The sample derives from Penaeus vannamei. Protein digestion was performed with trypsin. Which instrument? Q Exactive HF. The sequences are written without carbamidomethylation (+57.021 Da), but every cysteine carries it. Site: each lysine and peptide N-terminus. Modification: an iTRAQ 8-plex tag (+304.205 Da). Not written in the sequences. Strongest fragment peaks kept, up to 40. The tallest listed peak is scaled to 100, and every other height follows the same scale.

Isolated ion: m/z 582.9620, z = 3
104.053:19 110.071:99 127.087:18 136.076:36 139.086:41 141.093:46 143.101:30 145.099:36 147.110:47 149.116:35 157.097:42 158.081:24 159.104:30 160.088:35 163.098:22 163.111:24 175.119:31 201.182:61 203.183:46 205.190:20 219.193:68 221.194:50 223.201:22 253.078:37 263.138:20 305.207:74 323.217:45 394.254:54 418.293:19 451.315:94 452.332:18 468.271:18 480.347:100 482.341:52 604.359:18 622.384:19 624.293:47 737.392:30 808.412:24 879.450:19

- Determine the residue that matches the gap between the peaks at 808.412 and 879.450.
  Gap of 71.038 observed, consistent with residue mass 71.037 for alanine (A).

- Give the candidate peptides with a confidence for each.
  GM(+15.99)DLAAMDGNK (prob. 0.90)

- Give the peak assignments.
  104.053: imm(M), 451.315: y1, 622.384: y3, 624.293: b3, 808.412: b5, 879.450: b6